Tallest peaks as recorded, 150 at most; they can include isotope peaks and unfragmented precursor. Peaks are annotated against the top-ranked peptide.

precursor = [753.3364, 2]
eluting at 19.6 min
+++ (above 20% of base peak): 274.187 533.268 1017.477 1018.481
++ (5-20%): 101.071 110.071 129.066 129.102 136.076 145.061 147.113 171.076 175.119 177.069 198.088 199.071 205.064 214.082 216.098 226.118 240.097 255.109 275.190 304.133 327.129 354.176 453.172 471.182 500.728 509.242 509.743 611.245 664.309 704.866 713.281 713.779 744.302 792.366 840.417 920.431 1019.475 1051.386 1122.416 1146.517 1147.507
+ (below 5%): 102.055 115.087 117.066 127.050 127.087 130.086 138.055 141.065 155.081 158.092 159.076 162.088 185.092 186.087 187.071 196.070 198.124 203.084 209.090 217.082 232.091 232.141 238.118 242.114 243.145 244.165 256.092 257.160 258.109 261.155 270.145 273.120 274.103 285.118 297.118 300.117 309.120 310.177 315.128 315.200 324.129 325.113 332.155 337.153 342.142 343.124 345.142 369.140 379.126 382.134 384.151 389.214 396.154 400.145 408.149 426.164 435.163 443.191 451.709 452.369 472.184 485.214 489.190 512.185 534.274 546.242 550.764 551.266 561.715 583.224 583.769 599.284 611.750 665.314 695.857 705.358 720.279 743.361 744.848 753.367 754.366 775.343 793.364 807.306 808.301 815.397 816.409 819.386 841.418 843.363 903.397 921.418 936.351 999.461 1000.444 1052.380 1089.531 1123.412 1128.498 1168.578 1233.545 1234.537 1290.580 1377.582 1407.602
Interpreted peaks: y1 = 175.12; y2 = 274.19; y3 = 389.21; y5 = 533.27; y6 = 664.31; y7 = 792.37; y8 = 920.43; y9 = 1017.48; y9^2 = 509.24; y10 = 1146.52; y11 = 1233.55; y12 = 1290.58; b2 = 129.07; b3 = 216.10; b4 = 273.12; b6 = 489.19; y1-17 = 158.09; y2-17 = 257.16; y7-17 = 775.34; y8-17 = 903.40; y8-18^2 = 451.71; y9-18 = 999.46; y9-17 = 1000.44; y9-17^2 = 500.73; y10-18 = 1128.50; b3-18 = 198.09; b4-18 = 255.11; b5-18 = 342.14; b6-18 = 471.18; a2 = 101.07; int(SG-28) = 117.07; int(SG-18) = 127.05; int(AS-18) = 141.07; int(SG) = 145.06; int(AS) = 159.08; int(PQ-28) = 198.12; int(SE-18) = 199.07; int(SGS-18) = 214.08; int(SE) = 217.08; int(PQ) = 226.12; int(SGS) = 232.09; int(GSE-18) = 256.09; int(GSE) = 274.10; int(PQQ) = 354.18; int(PQQM) = 485.21; immonium E = 102.06; y2 iso1 = 275.19; b6-18 iso1 = 472.18; y9^2 iso1 = 509.74; y5 iso1 = 534.27; y6 iso1 = 665.31; y7 iso1 = 793.36; y9 iso1 = 1018.48
Proposed sequence: GASGSEPQQMGSDVR [secure, 99%]
Modifications: none | Formula: C58H96N20O25S | Calculated mass: 1504.6576 Da | Error: +0.4 ppm | Cleavages seen: 12 of 14 | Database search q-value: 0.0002 | Organism: Homo sapiens | Order taken from the database: G1-A2, G11-S12

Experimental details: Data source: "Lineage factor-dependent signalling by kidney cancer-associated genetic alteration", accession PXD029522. This one is from Homo sapiens. Experimental condition: material: cells; health: clear cell renal cell carcinoma; treatment: anti-PAX8 pull-down. The sample was digested using trypsin. Mass spectrometer Q Exactive, fragmentation HCD.